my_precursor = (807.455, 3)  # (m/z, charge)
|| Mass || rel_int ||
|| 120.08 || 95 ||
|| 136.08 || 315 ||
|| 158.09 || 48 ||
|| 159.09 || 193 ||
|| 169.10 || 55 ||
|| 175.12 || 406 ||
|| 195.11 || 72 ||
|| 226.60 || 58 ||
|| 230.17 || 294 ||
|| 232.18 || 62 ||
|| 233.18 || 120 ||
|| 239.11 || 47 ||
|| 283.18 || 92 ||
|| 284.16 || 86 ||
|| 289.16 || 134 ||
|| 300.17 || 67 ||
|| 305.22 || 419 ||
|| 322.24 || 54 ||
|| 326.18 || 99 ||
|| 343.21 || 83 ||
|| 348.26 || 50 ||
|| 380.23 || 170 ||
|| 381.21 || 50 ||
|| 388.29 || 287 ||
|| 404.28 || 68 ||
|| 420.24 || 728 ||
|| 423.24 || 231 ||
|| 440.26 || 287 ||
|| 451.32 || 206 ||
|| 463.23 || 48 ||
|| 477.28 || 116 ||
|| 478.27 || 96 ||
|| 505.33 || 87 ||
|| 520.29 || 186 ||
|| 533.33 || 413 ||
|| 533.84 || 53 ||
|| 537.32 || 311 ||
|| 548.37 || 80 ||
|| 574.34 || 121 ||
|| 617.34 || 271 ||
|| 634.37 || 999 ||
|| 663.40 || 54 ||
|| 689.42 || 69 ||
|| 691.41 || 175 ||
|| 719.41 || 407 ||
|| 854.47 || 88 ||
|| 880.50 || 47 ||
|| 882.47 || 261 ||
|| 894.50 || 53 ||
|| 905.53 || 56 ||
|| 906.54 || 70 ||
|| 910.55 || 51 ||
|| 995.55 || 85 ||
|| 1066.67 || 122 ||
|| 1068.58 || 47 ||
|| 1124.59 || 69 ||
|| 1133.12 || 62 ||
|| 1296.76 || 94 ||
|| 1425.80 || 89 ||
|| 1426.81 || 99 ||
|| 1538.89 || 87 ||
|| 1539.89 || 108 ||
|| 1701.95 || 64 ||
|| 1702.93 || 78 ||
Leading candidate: [TMTpro]-DLWYLETEK[TMTpro]PPPPAR (almost certain, 99%)
Theoretical neutral mass: 2419.3397 Da
Protein match: Host cell factor 1 (Hcfc1, D3ZN95)
Precursor neutral mass: 2419.343 Da
Order not shown by the fragments: T7-E8, P13-A14
Labelled peaks: Y immonium = 136.08, y1-NH3 = 158.09, W immonium = 159.09, int(PA) = 169.10, y1 = 175.12, int(PP) = 195.11, int(LW) = 300.17, intact tag = 305.22, y3-NH3 = 326.18, y3 = 343.21, b1 = 420.24, y4-NH3 = 423.24, y4 = 440.26, int(LWY) = 463.23, a2 = 505.33, y5-NH3 = 520.29, b2 = 533.33, y7++ = 533.84, y5 = 537.32, y6-NH3 = 617.34, y6 = 634.37, int(TEK[TMTpro]) = 663.40, a3 = 691.41, b3 = 719.41, a4 = 854.47, b4 = 882.47, b5 = 995.55, y7 = 1066.67, b6 = 1124.59, y9 = 1296.76, y10 = 1425.80, y10 isotope = 1426.81, y11 = 1538.89, y11 isotope = 1539.89, y12 = 1701.95

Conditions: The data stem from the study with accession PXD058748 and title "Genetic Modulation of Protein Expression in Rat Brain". Sample species: Rattus norvegicus. Sample details: material: whole brain. Proteins were subjected to digestion with trypsin. Setup: Orbitrap Fusion, HCD.